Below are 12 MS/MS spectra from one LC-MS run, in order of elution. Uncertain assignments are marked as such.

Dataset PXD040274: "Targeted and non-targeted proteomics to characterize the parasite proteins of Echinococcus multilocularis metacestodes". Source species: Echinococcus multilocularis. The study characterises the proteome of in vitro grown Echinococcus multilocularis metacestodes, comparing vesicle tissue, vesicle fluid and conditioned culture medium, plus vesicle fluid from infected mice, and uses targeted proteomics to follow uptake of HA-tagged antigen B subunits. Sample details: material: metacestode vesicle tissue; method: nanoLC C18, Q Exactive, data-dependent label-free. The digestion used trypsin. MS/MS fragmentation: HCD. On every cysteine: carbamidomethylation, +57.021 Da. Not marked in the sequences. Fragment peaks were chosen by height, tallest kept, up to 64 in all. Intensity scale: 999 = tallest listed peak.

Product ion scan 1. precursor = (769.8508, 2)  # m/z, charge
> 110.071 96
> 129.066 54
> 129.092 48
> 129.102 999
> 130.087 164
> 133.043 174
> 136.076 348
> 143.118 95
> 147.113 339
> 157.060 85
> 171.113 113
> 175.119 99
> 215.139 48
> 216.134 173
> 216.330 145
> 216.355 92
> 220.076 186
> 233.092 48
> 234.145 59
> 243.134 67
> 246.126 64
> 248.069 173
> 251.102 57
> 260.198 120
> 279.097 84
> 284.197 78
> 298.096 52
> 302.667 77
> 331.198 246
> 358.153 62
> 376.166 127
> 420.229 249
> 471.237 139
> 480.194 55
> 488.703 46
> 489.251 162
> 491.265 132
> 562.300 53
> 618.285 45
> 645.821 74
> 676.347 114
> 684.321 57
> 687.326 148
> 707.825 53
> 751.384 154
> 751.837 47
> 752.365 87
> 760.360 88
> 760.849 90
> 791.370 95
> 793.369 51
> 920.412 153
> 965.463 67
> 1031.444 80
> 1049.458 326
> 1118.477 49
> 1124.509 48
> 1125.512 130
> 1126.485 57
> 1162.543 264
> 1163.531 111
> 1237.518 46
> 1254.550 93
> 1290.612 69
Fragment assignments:
y1-H2O 129.10
y1 147.11
y9 1049.46
y10 1162.54
y3 420.23
a2 220.08
a1 133.04
b2 248.07
int. SK 216.13
y1-NH3 130.09
b4 489.25
y8 920.41
b4-H2O 471.24
y4 491.27
b3 376.17
y2 260.20
y6 676.35
y7 791.37
p-NH3^2+ 760.85
p-H2O^2+ 760.36
y9-H2O 1031.44
y11^2+ 645.82
y11 1290.61
int. LE 243.13
b3-H2O 358.15
b8-NH3^2+ 480.19
y5 562.30
b10 1118.48
int. LE-CO 215.14
b8^2+ 488.70
b5 618.29
Match: CSKLEEDNAACLK selected as M+1 (99%)
Chemical formula: C61H104N18O24S2; Order taken from the database: C1-S2

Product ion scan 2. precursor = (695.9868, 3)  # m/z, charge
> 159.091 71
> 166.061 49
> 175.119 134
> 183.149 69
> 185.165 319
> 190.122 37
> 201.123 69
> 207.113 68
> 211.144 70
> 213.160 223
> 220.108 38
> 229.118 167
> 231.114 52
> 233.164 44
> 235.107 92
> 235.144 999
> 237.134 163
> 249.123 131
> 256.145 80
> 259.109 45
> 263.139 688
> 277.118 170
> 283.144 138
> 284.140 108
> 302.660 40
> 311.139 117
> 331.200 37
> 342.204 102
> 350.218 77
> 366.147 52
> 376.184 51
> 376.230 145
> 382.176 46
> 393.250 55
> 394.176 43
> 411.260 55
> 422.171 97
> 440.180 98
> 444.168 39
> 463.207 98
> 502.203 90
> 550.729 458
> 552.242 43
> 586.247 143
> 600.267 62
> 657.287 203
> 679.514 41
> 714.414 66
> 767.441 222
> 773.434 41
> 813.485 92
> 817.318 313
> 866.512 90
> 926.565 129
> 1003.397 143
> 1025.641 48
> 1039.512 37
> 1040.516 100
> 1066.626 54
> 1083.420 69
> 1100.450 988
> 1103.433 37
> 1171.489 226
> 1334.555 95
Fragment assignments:
a2 235.14
y8 1100.45
b2 263.14
y8^2+ 550.73
int. VL-CO 185.17
y6 817.32
y9 1171.49
int. VL 213.16
y5 657.29
int. EF 277.12
int. VE 229.12
y7 1003.40
y9^2+ 586.25
int. FY-CO 283.14
y1 175.12
int. EF-CO 249.12
int. FY 311.14
int. PW 284.14
int. LVE 342.20
y3 463.21
int. EFY 440.18
int. EFY-H2O 422.17
y10 1334.56
int. YA 235.11
y7^2+ 502.20
int. PW-CO 256.15
Imm-W 159.09
y8-NH3 1083.42
int. VE-CO 201.12
int. YA-CO 207.11
y4 600.27
int. VEF 376.18
int. FYA 382.18
int. EF-H2O 259.11
int. PWC 444.17
Match: YVLVEFYAPWCGHCQR selected as M+1 (99%)
Chemical formula: C96H133N25O24S2; Order taken from the database: Y1-V2, L3-F6, C14-Q15

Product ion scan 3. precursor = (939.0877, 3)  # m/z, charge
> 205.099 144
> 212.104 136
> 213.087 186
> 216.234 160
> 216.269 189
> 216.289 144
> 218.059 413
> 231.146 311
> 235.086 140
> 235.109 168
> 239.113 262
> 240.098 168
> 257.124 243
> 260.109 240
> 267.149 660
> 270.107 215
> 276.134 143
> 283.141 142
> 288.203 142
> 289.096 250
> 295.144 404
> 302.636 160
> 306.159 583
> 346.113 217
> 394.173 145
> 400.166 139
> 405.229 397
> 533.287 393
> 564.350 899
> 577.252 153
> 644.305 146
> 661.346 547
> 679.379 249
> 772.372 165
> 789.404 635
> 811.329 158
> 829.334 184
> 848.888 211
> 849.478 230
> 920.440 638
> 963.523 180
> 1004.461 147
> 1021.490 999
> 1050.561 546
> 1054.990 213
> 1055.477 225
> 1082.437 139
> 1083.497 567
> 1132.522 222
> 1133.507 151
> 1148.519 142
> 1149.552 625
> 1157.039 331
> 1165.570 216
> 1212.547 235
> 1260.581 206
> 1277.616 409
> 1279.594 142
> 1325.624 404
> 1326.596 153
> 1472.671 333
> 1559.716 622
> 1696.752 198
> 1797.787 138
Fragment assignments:
y4 564.35
y13 1559.72
y19^2+ 1083.50
y9 1050.56
y11 1325.62
y12 1472.67
y20^2+ 1157.04
y5 679.38
y21-H2O^2+ 1212.55
y7 849.48
y10 1165.57
int. GPD 270.11
y18^2+ 1054.99
y14^2+ 848.89
y14 1696.75
y8 963.52
y2 288.20
y20-NH3^2+ 1148.52
y15 1797.79
Match: GVGCQ[Deamidated]FGPDVTHSFCDSNGLDYIIR (50%); GVGCQFGPDVTHSFCDSNGLDYIIR selected as M+1 (40%)
The extra dalton could be deamidation or an isotope peak.

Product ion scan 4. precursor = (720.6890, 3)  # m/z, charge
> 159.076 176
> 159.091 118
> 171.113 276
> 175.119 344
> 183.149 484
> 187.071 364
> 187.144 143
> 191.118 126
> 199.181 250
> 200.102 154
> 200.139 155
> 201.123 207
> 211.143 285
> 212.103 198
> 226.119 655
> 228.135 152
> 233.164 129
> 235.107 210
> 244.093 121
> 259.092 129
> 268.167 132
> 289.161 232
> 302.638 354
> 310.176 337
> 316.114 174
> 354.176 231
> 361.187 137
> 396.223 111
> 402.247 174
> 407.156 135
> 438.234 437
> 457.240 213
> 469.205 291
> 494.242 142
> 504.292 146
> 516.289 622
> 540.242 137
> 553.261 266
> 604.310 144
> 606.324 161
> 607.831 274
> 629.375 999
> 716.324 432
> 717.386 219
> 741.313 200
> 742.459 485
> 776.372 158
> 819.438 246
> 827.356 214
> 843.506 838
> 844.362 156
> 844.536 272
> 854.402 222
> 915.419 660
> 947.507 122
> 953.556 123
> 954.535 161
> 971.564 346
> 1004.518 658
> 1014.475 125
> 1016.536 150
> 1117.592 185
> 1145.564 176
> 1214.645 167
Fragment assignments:
y8 915.42
b2-H2O 226.12
y4 438.23
y6 716.32
y2 310.18
y5 553.26
b6 717.39
y7-NH3 827.36
b4 457.24
int. GEE 316.11
b9 1016.54
b5 604.31
int. NVF 361.19
int. QYD 407.16
y9 1014.48
int. DGA 244.09
Match: DKNVFILGEEVAQYDGAYK selected as M+1 (90%)
Chemical formula: C98H147N23O32; Order taken from the database: D1-V4, L7-E9, A12-Q13, G16-A17, Y18-K19

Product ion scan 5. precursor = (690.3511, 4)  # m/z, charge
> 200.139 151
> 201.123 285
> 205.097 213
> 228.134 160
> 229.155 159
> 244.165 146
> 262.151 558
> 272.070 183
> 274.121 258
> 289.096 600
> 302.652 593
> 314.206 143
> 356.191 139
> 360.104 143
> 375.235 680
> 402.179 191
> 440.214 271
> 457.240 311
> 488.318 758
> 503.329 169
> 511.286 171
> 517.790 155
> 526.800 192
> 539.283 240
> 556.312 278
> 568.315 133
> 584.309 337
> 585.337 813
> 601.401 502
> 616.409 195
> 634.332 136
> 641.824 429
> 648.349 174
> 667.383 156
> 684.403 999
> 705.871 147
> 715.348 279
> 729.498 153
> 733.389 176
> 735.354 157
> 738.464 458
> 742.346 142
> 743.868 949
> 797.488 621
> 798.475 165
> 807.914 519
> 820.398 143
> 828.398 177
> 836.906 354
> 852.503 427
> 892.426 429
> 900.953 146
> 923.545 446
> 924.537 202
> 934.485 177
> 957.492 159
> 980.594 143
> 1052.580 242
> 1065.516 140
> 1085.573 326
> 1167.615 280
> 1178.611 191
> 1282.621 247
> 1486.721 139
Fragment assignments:
b7 684.40
y13^2+ 743.87
b6 585.34
y4 488.32
y3 375.24
b8 797.49
int. CQ 289.10
y2 262.15
y5 601.40
y6 738.46
y8 923.55
y11^2+ 641.82
y15-NH3^2+ 892.43
y7 852.50
y14^2+ 836.91
y10^2+ 584.31
b10 1085.57
int. LS 201.12
y10 1167.62
y12^2+ 715.35
int. IC 274.12
y11 1282.62
y9 1052.58
int. GF 205.10
y9^2+ 526.80
int. ICQ 402.18
y14-NH3^2+ 828.40
int. NL 228.13
y13-NH3^2+ 735.35
b7-NH3 667.38
y9-H2O^2+ 517.79
int. NL-CO 200.14
y15^2+ 900.95
int. LLS 314.21
int. DDE 360.10
int. GANL 356.19
y13 1486.72
b6-NH3 568.32
Match: KTGANLVICQWGFDDEANHLLLSR selected as M+1 (99%)
Chemical formula: C121H189N35O37S; Order taken from the database: K1-L6, S23-R24

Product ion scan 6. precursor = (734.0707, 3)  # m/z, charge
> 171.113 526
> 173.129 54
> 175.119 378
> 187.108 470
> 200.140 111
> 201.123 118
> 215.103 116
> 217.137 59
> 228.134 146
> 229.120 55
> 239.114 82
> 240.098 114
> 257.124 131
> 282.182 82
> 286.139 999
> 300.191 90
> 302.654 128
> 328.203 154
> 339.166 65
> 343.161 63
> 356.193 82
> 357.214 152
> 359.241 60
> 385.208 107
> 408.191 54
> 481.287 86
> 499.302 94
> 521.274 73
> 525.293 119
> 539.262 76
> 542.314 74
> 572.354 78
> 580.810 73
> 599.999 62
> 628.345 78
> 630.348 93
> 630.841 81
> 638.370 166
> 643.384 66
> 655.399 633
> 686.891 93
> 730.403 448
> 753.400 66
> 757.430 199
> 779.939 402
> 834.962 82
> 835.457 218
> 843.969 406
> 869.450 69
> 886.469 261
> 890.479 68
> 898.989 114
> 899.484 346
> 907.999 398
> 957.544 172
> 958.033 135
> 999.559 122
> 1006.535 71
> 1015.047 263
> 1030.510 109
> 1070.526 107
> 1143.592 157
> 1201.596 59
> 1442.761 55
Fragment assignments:
b3 286.14
y5 655.40
b2 171.11
int. VS 187.11
y12^2+ 730.40
y14^2+ 843.97
y13^2+ 779.94
y15^2+ 908.00
y1 175.12
y15-NH3^2+ 899.48
y17^2+ 1015.05
y14-NH3^2+ 835.46
y5-NH3 638.37
y9-NH3 1143.59
y5^2+ 328.20
a4 357.21
int. VQ 228.13
int. QQ 257.12
y4-NH3 525.29
int. SL 201.12
int. DV 215.10
y15-H2O^2+ 898.99
int. VQ-CO 200.14
y8-NH3 1030.51
b4 385.21
y11^2+ 686.89
y10^2+ 630.35
int. VSL 300.19
int. LPNR 481.29
y14-H2O^2+ 834.96
int. VSL-H2O 282.18
int. VQQ 356.19
y4 542.31
y9^2+ 580.81
y17-NH3^2+ 1006.54
y6-NH3 753.40
int. DVQ 343.16
int. ID 229.12
y12-NH3 1442.76
int. SL-CO 173.13
Match: GIDVQQVSLVLNYDLPNRR selected as M+1 (99%)
Chemical formula: C96H159N29O30; Order taken from the database: G1-I2, L11-D14, P16-R18

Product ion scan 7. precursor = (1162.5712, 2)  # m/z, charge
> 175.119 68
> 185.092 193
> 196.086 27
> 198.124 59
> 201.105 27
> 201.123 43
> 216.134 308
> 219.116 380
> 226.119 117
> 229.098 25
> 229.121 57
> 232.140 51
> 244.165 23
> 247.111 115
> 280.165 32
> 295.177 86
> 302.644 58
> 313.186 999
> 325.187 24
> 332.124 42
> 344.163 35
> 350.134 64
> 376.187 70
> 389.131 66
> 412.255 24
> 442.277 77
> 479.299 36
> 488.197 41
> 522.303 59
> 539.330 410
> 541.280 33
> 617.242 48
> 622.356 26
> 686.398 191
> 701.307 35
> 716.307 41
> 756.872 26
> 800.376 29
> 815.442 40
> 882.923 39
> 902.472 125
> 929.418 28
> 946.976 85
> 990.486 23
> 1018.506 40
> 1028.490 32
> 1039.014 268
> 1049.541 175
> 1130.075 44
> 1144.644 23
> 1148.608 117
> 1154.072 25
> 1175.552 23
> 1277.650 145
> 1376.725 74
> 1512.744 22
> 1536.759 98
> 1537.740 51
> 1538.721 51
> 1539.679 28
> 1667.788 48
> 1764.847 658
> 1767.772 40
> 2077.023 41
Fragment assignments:
int. PSK 313.19
y15 1764.85
y5 539.33
a2 219.12
int. SK 216.13
y18^2+ 1039.01
int. PS 185.09
y6 686.40
y9 1049.54
y11 1277.65
y8 902.47
y10 1148.61
b2 247.11
y13 1536.76
int. PSK-H2O 295.18
y16^2+ 946.98
y4 442.28
y12 1376.73
int. EVF 376.19
y1 175.12
int. PMC 389.13
int. SK-H2O 198.12
y5-NH3 522.30
y2 232.14
int. PMCVE 617.24
y14 1667.79
p-CH4SO^2+ 1130.08
int. PMCVEV 716.31
int. PMCV 488.20
y18 2077.02
y7 815.44
b15-NH3 1767.77
y15^2+ 882.92
int. PSKPMC 701.31
b3 344.16
b5-H2O 541.28
b3-CH4SO 280.17
b2-H2O 229.10
int. VPSK 412.26
y17^2+ 990.49
Match: M[Oxidation]VPSKPMCVEVFSEFPPLGR selected as M+1 (99%)
Chemical formula: C104H163N25O29S3; Order taken from the database: M1-V2, P17-L18

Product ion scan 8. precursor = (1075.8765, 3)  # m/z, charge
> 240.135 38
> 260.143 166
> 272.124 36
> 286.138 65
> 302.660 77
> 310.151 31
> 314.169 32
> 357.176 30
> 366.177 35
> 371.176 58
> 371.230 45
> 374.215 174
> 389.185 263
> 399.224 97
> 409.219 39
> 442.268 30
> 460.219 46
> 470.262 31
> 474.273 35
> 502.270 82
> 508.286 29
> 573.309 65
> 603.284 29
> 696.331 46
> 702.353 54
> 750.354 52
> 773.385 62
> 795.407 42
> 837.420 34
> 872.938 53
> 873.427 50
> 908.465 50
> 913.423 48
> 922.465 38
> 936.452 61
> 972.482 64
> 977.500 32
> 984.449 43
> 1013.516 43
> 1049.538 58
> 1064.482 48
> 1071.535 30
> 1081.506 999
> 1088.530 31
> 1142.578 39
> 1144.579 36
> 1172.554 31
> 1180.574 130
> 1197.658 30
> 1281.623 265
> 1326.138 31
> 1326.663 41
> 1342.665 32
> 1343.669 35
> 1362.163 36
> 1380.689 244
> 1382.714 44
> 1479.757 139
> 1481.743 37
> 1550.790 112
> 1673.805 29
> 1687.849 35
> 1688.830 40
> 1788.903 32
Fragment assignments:
y9 1081.51
y11 1281.62
b3 389.19
y12 1380.69
y3 374.22
b2 260.14
y13 1479.76
y10 1180.57
y14 1550.79
b4 502.27
b5 573.31
b7 773.39
b8 936.45
b9 1049.54
b3-H2O 371.18
b6 702.35
b16^2+ 872.94
y6 750.35
y7 913.42
y9-NH3 1064.48
b8-NH3^2+ 460.22
int. KEI 371.23
y8 984.45
b19-H2O^2+ 1013.52
int. VTHA 409.22
b17^2+ 922.47
y21^2+ 1144.58
int. AEA 272.12
a4 474.27
y15 1687.85
b15^2+ 837.42
y16 1788.90
int. EIA 314.17
int. THA 310.15
b10-H2O 1088.53
y24^2+ 1326.14
int. KEIA 442.27
y5 603.28
b15 1673.81
Match: MKEIAEAYLGTEVTHAVVTVPAYFNDAQR selected as M+2 (99%)
Chemical formula: C144H223N37O45S; Order taken from the database: M1-K2, G10-V13, N25-D26, A27-R29

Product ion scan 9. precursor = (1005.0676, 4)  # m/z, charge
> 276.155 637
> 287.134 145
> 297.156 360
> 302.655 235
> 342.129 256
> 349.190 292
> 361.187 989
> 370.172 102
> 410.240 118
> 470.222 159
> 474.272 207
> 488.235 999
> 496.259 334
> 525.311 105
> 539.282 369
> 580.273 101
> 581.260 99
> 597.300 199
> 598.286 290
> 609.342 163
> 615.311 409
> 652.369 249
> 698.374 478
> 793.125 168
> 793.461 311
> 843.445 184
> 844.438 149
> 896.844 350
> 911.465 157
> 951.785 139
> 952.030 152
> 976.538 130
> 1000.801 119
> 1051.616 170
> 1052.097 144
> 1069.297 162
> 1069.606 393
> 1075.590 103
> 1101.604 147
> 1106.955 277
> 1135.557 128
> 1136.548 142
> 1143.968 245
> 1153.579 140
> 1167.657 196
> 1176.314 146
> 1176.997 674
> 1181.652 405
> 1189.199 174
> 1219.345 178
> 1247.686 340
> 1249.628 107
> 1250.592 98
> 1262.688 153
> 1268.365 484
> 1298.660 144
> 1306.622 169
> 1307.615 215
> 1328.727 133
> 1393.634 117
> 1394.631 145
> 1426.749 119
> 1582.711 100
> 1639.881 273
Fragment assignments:
y4 488.24
b3 361.19
b32^3+ 1177.00
y2 276.16
y34^3+ 1268.37
y6 698.37
y32^3+ 1181.65
y9-H2O 1069.61
b25^3+ 896.84
b34^3+ 1247.69
y21^3+ iso1 793.46
b30^3+ 1106.96
b15 1639.88
int. PDE 342.13
y31^3+ 1143.97
b4 474.27
y33^3+ 1219.35
y21^2+ 1189.20
y21^3+ 793.13
y4-H2O 470.22
int. ATN 287.13
b12 1298.66
y11 1328.73
y12-NH3 1426.75
b20^2+ 1075.59
Match: NVFIIGATNRPDIIDGAILRPGRLDQLIYIPLPDEK selected as M+1 (90%)
Chemical formula: C183H299N49O52; Order taken from the database: N1-V2, G6-D12, I13-D15, G16-R20, P21-D25, Q26-I30, P31-L32, P33-D34, E35-K36

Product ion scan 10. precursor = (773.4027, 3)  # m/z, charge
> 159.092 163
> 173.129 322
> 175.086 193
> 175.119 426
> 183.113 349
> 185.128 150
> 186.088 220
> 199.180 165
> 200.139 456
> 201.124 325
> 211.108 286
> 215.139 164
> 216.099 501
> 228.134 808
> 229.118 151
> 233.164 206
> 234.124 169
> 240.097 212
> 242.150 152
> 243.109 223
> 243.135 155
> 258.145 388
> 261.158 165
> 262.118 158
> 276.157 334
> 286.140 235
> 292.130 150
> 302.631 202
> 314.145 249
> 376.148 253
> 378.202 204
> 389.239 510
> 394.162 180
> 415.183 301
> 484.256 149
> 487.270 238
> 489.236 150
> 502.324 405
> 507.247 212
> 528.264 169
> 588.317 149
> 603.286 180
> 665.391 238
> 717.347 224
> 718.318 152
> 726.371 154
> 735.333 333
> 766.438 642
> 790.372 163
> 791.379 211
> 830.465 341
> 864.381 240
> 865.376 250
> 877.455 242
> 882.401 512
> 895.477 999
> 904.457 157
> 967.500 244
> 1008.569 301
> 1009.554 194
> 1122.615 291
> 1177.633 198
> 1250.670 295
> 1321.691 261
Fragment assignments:
y7 895.48
b2 228.13
y6 766.44
b8 882.40
y3 389.24
a2 200.14
y4 502.32
y2-H2O 258.15
y2 276.16
b7 735.33
y8 1008.57
y11 1250.67
y9 1122.62
b2-NH3 211.11
y12 1321.69
b8-NH3 865.38
int. AGAN 314.15
y7-H2O 877.46
b8-H2O 864.38
y5 665.39
int. GAN 243.11
int. AN 186.09
int. IETY 507.25
int. FI-CO 233.16
int. TYL 378.20
int. ETY 394.16
int. NF-CO 234.12
int. FI 261.16
int. IE-CO 215.14
int. NF 262.12
int. IE 243.14
int. IAG 242.15
b7-NH3 718.32
int. IA 185.13
int. SGF 292.13
y10-H2O^2+ 588.32
Match: INFDTSGFIAGANIETYLLEK selected as M+2 (99%)
Chemical formula: C106H162N24O34; Order taken from the database: I1-N2, F3-G7, G11-A12, E20-K21

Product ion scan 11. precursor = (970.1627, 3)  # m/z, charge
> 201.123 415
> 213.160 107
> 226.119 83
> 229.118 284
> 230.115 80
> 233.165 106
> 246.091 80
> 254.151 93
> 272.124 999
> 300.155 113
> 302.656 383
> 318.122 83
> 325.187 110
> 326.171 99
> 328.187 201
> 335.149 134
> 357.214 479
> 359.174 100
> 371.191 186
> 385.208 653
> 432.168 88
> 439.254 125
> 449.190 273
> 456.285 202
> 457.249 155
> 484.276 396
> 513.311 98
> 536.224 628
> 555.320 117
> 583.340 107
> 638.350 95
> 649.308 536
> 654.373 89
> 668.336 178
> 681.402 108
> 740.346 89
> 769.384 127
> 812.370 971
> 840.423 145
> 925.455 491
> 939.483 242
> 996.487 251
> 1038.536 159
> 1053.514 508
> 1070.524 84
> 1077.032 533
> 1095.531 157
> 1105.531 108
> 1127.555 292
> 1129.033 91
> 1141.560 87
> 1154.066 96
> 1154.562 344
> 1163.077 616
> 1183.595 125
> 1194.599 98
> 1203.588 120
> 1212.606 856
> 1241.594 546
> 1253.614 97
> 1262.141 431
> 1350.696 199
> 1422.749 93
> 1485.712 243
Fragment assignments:
b3 272.12
y6 812.37
y22^2+ 1212.61
b4 385.21
y4 536.22
y21^2+ 1163.08
y11 1241.59
y5 649.31
y19^2+ 1077.03
y9 1053.51
y7 925.46
a4 357.21
y23^2+ 1262.14
int. IS 201.12
b5 484.28
y10 1154.56
y20^2+ 1127.56
int. DI 229.12
y3 449.19
y8 996.49
y13 1485.71
a5 456.29
int. VDI 328.19
int. PGRLED 668.34
y2 335.15
y22-H2O^2+ 1203.59
int. IV 213.16
b6 583.34
y23-NH3^2+ 1253.61
y21-H2O^2+ 1154.07
b14 1422.75
b7 654.37
y3-NH3 432.17
y2-NH3 318.12
int. TGA 230.12
Match: GVDIVVATPGRLEDMISTGALYLSNCR selected as M+1 (99%)
Chemical formula: C124H207N35O41S2; Order taken from the database: G1-D3, P9-D14, M15-I16, C26-R27

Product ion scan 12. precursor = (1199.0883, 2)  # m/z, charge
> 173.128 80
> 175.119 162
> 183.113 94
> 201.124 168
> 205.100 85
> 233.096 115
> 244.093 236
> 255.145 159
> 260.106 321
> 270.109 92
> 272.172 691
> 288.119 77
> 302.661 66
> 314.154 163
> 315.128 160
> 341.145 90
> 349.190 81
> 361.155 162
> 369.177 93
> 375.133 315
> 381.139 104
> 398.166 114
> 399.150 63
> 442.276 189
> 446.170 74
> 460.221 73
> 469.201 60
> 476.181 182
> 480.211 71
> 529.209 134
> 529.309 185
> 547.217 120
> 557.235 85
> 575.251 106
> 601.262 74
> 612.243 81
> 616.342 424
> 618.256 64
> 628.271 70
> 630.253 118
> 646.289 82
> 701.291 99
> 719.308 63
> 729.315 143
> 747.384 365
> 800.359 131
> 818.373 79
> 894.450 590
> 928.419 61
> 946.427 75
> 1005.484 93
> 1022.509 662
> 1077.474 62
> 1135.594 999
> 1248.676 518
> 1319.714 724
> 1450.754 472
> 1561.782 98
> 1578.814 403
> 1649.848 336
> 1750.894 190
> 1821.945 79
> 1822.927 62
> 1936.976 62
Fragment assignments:
y10 1135.59
y12 1319.71
y2 272.17
y9 1022.51
y8 894.45
y11 1248.68
y13 1450.75
y6 616.34
y14 1578.81
y7 747.38
y15 1649.85
int. MQ 260.11
int. MQD 375.13
int. QD 244.09
y16 1750.89
y4 442.28
y5 529.31
int. TMQD 476.18
b2 201.12
b3-H2O 314.15
int. TMQ 361.16
y1 175.12
int. QDA 315.13
y2-NH3 255.15
b8-H2O 800.36
int. TM 233.10
b5 575.25
y14-NH3 1561.78
b2-H2O 183.11
y9-NH3 1005.48
int. DAT-H2O 270.11
int. TM-CO 205.10
b5-H2O 557.24
b6 646.29
a2 173.13
b8 818.37
y17 1821.95
int. DAT 288.12
b9 946.43
int. MQDA 446.17
b4 460.22
b6-H2O 628.27
b10 1077.47
y18 1936.98
b9-H2O 928.42
Match: VTMQDATAQMAILQFMSSGLPR selected as M+1 (99%)
Chemical formula: C102H170N28O32S3; Order taken from the database: V1-T2, M3-Q4, G19-L20